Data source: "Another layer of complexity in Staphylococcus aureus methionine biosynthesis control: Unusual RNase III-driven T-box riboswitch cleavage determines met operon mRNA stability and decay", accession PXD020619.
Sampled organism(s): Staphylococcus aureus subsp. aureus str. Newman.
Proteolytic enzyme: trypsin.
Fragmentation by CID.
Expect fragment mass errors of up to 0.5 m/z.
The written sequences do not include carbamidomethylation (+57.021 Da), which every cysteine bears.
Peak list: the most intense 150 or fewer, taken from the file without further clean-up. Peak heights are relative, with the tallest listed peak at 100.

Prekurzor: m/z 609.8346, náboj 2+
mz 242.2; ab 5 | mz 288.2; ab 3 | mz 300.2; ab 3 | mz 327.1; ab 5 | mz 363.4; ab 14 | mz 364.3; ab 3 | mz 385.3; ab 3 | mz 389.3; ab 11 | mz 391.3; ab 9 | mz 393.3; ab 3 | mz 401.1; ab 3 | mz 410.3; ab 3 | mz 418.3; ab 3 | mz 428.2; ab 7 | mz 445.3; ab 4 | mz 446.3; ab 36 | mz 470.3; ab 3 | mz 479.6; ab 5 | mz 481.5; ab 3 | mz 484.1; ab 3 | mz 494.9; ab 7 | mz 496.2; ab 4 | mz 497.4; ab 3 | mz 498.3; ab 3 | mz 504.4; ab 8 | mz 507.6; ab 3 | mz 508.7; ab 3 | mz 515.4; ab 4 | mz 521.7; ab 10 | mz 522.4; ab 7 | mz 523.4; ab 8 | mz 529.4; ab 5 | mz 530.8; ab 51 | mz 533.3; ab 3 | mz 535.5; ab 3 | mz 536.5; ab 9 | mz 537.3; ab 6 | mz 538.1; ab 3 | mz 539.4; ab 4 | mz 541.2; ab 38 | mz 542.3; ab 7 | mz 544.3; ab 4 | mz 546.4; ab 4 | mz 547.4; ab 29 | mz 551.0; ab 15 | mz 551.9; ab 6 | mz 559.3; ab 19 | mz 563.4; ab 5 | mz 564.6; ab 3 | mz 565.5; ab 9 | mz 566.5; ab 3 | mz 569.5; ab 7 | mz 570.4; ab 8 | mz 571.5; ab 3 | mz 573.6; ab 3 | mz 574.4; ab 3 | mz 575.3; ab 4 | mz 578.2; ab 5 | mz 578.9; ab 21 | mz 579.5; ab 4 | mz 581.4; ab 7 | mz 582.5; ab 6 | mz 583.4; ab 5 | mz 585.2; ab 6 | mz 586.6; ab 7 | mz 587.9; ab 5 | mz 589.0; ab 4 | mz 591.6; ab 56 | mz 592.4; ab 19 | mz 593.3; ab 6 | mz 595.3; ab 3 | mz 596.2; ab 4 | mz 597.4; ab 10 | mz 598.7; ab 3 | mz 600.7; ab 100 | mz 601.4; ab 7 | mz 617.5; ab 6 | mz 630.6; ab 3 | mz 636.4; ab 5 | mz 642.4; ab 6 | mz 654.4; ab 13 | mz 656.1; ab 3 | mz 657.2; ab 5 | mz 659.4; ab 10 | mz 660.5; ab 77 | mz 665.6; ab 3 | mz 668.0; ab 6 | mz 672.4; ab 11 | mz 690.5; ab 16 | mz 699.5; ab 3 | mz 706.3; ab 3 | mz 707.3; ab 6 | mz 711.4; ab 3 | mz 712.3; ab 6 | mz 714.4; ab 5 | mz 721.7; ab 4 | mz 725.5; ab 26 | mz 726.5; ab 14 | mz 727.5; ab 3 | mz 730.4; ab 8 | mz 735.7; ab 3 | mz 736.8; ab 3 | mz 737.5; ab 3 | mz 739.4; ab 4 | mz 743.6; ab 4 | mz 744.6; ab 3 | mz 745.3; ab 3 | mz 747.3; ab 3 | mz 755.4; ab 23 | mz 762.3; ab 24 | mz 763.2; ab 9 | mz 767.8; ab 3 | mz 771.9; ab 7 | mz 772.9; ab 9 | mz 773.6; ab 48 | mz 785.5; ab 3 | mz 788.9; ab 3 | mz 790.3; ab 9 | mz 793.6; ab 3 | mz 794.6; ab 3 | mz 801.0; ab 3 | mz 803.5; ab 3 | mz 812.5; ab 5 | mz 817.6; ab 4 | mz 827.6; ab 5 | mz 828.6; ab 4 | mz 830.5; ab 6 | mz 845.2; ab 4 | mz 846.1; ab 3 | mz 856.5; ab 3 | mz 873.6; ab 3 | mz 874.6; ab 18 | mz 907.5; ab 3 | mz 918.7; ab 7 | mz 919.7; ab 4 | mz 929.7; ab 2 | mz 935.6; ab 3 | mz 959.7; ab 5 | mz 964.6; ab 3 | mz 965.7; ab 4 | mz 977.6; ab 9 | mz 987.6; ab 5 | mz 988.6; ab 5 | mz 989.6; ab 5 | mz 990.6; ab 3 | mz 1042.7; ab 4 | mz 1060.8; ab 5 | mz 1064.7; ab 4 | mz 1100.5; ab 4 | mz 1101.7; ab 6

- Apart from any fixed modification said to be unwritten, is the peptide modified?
  Reportable modification: yes; a heavy SILAC label on K11.

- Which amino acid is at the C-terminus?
  Lysine (K)

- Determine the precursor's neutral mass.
  With 1.00728 as the proton mass, (m/z − 1.00728) × 2 = 1217.655 Da.

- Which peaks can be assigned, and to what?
  600.7 (precursor-H2O++); 660.5 (y6+); 530.8 (y9++); 773.6 (y7+); 446.3 (y4+ or b4+); 547.4 (y5+); 755.4 (b7-H2O+); 559.3 (b5+); 874.6 (y8+); 654.4 (b6-H2O+); 389.3 (y3+); 672.4 (b6+); 977.6 (b9+); 830.5 (b8+); 642.4 (y6-H2O+); 812.5 (b8-H2O+); 529.4 (y5-H2O+); 242.2 (y2+); 1064.7 (b10+); 856.5 (y8-H2O+); 418.3 (a4+)

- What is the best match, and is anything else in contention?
  GTWTILTGFSK[+8.0142] (0.99)